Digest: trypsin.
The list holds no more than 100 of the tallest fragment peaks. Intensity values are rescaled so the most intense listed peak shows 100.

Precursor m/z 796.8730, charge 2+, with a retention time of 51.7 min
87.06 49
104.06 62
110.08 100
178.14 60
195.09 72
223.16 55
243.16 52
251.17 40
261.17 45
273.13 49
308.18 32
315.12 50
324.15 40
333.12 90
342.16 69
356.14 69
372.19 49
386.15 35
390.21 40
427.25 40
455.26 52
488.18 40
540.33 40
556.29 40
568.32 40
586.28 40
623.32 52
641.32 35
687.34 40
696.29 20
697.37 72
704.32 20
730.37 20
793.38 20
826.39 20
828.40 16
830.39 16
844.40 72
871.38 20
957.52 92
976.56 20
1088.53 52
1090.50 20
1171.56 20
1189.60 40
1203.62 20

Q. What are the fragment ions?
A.
m/z 390.21: y_3 +ENK
m/z 697.37: y_6 +GHI
m/z 844.40: y_7 +F
m/z 957.52: y_8 +L
m/z 1088.53: y_9 +M
m/z 1189.60: y_10 +T
m/z 333.12: b_3 +MSN
m/z 1090.50: b_10
m/z 372.19: y_3-18
m/z 623.32: y_5-17
m/z 1171.56: y_10-18
m/z 586.28: y_10-18^2
m/z 315.12: b_3-18
m/z 386.15: b_4-18
m/z 488.18: b_5-17
m/z 342.16: internal FGH

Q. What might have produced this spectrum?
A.
  MSNATMLFGHIENK (near certain)

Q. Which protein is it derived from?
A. Aminodeoxyfutalosine synthase (mqnE_1, A0AAD1G3H0, Helicobacter pylori), residues 218 to 231; it is shared, with other genes numbering 3.

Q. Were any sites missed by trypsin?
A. Zero missed sites.

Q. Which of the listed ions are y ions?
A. y3, y6, y7, y8, y9 and y10.

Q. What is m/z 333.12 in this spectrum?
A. That's b_3 at m/z 333.12, in other words the first 3 residues (MSN), charge 1+.